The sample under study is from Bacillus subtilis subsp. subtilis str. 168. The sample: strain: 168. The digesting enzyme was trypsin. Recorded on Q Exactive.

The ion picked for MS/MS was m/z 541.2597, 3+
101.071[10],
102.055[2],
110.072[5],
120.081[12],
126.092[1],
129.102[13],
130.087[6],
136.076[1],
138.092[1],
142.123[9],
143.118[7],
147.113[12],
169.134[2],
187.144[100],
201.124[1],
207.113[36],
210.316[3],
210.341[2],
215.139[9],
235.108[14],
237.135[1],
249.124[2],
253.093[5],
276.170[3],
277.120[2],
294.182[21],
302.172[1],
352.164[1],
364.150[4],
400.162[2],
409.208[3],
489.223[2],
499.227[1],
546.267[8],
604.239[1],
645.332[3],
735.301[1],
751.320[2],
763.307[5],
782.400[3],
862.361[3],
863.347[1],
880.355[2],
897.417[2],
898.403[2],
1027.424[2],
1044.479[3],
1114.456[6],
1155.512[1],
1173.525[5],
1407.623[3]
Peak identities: y1 +K = 147.11, y2 +F = 294.18, y3 +D = 409.21, y4 +H = 546.27, y5 +V = 645.33, y6 +H = 782.40, y7 +D = 897.42, y8 +F = 1044.48, y9 +E = 1173.53, y11 +SF = 1407.62, b2 +TI = 215.14, b3 +S = 302.17, b8 2+ = 489.22, y1-H2O = 129.10, y1-NH3 = 130.09, y2-H2O = 276.17, y9-H2O = 1155.51, a2 = 187.14, int IS = 201.12, int SF-CO = 207.11, int SF = 235.11, int HV = 237.14, int FE-CO = 249.12, int DH = 253.09, int FE = 277.12, int DHV = 352.16, int SFE = 364.15, int FDH = 400.16, int FDHV = 499.23, imm E = 102.06, imm H = 110.07, imm F = 120.08
Peptide call: TISFEFDHVHDFK [secure]
Mass error: +0.0 ppm; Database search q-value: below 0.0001; Species: Bacillus subtilis; Neutral mass: 1620.757 Da